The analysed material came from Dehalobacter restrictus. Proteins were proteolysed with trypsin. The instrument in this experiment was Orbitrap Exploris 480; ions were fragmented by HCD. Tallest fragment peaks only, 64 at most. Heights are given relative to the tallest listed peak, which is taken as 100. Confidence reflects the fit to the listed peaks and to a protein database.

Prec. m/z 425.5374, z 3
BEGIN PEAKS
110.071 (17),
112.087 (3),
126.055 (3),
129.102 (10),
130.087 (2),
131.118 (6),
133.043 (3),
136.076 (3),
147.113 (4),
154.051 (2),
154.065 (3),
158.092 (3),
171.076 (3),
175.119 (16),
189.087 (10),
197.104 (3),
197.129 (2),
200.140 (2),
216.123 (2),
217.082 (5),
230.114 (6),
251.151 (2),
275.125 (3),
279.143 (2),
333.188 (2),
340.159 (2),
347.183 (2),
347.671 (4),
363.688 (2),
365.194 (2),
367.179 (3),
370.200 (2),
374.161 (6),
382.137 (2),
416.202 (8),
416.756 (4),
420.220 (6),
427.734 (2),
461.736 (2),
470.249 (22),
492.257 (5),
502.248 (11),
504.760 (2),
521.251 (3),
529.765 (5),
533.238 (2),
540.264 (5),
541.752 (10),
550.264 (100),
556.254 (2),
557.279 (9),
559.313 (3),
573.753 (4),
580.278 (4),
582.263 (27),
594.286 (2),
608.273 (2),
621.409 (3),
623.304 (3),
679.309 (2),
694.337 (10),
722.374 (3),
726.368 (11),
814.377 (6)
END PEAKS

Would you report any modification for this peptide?
None.

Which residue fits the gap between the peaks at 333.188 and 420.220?
The gap amounts to 87.032; the matching residue is serine (S) at residue mass 87.032.

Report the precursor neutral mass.
First m/z − 1.00728, then × 3: 1273.590 Da.

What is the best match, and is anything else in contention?
* SENLHHHSSAR: 99%

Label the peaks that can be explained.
{"immonium H": 110.071, "immonium R-NH3": 112.087, "y1-NH3": 158.092, "y1": 175.119, "a2": 189.087, "b2": 217.082, "y5(2+)": 279.143, "y3": 333.188, "y6(2+)": 347.671, "internal-NLH": 365.194, "y7(2+)": 416.202, "y4": 420.220, "internal-NLHH": 502.248, "y9-NH3(2+)": 521.251, "y9(2+)": 529.765, "y5": 557.279, "y10(2+)": 594.286, "y6": 694.337, "y7-NH3": 814.377}

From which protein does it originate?
Aspartyl beta-hydroxylase (GQ588_10095, A0A857DKI9), residues 55 to 65.

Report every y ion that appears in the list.
y1, y3, y4, y5, y6, y7, y9 and y10.

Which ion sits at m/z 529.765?
The ion y9(2+) gives the peak at m/z 529.765; it corresponds to the last 9 residues (NLHHHSSAR), charge 2+.